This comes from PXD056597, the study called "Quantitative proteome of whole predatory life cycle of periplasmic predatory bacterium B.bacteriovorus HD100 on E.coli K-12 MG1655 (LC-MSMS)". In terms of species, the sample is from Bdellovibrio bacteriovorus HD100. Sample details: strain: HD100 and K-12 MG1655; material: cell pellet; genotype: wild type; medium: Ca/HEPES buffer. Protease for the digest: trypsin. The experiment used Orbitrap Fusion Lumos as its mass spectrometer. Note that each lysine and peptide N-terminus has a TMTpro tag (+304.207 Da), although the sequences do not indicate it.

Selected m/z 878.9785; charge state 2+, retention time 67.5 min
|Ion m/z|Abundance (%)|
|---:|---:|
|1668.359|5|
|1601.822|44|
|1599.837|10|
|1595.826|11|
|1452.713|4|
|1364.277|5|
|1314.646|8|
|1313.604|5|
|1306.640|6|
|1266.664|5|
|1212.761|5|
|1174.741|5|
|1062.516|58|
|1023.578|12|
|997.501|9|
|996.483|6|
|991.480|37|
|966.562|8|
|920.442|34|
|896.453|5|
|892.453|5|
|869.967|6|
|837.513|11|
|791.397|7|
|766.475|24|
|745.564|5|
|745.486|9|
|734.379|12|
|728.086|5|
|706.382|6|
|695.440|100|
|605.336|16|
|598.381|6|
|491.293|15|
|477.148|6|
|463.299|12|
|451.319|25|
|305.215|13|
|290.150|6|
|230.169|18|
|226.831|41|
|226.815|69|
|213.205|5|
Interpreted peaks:
451.319 → y1
598.381 → y2
695.440 → y3
766.475 → y4
837.513 → y5
966.562 → y6
1023.578 → y7
1266.664 → y9
491.293 → b1
605.336 → b2
734.379 → b3
791.397 → b4
920.442 → b5
991.480 → b6
1062.516 → b7
1306.640 → b9
463.299 → a1
706.382 → a3
892.453 → a5
869.967 → precursor-H2O^2
305.215 → whole tag
Best match: WNEGEAAPFK 99%
Chemical formula: C69[13C]14H123N15[15N]4O22
Calculated monoisotopic mass: 1755.9441 Da
Error: -0.9 ppm
Explained intensity: 59%
Backbone bonds with an ion: 9 of 9
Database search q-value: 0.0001
Protein match: Fido domain-containing protein (Bd2033, Q6MLH7)
Taxon: Bdellovibrio bacteriovorus
Neutral mass: 1755.942 Da
Order not shown by the fragments: none